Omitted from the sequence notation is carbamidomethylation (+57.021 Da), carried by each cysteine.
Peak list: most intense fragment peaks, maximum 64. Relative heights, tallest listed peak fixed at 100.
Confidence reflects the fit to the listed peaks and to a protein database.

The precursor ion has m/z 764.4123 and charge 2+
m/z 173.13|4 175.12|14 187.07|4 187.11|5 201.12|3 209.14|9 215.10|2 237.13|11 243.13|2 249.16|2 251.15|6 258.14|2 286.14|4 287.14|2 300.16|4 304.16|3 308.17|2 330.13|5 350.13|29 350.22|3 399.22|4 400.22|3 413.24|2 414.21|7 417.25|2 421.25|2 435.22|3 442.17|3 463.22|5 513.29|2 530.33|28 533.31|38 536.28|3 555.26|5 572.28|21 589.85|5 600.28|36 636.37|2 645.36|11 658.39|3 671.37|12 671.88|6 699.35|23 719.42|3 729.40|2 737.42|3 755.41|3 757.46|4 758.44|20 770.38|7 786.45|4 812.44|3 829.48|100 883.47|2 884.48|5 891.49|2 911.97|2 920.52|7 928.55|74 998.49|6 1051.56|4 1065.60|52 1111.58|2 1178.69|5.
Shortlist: {"ADYLHVALDLLER": 0.99}
Molecular formula: C69H110N18O21
Mass error: +0.5 ppm
Explained intensity: 84%
Cleavages seen: 11 of 12
Species: Homo sapiens
Precursor neutral mass: 1526.810 Da
Stretches of unproven order: A1-D2
Peak assignments:
* 175.12 = y1
* 187.07 = b2
* 209.14 = internal-HV-CO
* 237.13 = internal-HV
* 243.13 = internal-LE
* 251.15 = internal-LH
* 287.14 = y2-NH3
* 300.16 = internal-ALD
* 304.16 = y2
* 308.17 = internal-HVA
* 350.13 = b3
* 350.22 = internal-LHV
* 399.22 = internal-VALD
* 400.22 = y3-NH3
* 414.21 = internal-YLH
* 421.25 = internal-LHVA
* 435.22 = a4
* 463.22 = b4
* 530.33 = y4
* 533.31 = y9^2+
* 572.28 = a5
* 589.85 = y10^2+
* 600.28 = b5
* 645.36 = y5
* 699.35 = b6
* 755.41 = p-H2O^2+
* 758.44 = y6
* 770.38 = b7
* 829.48 = y7
* 883.47 = b8
* 928.55 = y8
* 998.49 = b9
* 1065.60 = y9
* 1111.58 = b10
* 1178.69 = y10

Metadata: This sample is of Homo sapiens origin. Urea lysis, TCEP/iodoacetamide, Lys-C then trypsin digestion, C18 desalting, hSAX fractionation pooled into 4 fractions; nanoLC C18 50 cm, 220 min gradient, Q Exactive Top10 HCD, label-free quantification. Sample conditions: strain: NB4; material: cells; medium: RPMI-1640; method: label-free nanoLC-MS/MS, Q Exactive, Top10 HCD. Fragmentation | HCD.